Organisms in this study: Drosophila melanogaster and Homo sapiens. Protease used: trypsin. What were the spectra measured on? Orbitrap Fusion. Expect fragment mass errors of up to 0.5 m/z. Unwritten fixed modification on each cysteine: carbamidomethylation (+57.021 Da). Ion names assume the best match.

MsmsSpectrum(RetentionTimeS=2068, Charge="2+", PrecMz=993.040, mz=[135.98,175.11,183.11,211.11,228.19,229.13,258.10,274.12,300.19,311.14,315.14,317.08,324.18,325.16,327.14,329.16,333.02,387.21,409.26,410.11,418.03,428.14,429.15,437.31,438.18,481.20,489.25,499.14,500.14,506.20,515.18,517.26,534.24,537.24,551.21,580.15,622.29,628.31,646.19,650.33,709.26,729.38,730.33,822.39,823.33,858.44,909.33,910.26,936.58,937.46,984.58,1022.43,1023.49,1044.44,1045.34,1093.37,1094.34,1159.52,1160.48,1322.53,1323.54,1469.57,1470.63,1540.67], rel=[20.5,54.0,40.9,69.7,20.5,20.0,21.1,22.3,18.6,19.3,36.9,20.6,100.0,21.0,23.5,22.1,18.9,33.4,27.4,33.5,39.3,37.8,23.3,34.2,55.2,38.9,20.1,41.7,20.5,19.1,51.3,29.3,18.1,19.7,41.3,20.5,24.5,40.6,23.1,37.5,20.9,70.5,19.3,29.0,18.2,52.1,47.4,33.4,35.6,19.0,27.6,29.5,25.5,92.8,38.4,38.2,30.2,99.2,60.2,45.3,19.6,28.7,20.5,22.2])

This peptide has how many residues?
A total of 17 residues.

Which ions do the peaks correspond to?
175.11,y1
580.15,y4
709.26,y5
822.39,y6
909.33,y7
1022.43,y8
1093.37,y9
936.58,y16++
211.11,b2
324.18,b3
437.31,b4
551.21,b5
650.33,b6
534.24,b5-NH3
183.11,a2
409.26,a4
622.29,a6
823.33,y6 M+1
910.26,y7 M+1
1094.34,y9 M+1

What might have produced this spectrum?
  LPLLNVNQALSLEEFER (99%)

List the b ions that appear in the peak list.
b2, b3, b4, b5 and b6.

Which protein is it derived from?
Eukaryotic translation initiation factor 4E transporter (4E-T, Q8IH18, Drosophila melanogaster), residues 983 to 999 (not unique: other genes encoding it, 1).

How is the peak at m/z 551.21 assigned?
It is b5 at m/z 551.21: the first 5 residues (LPLLN), charge 1+.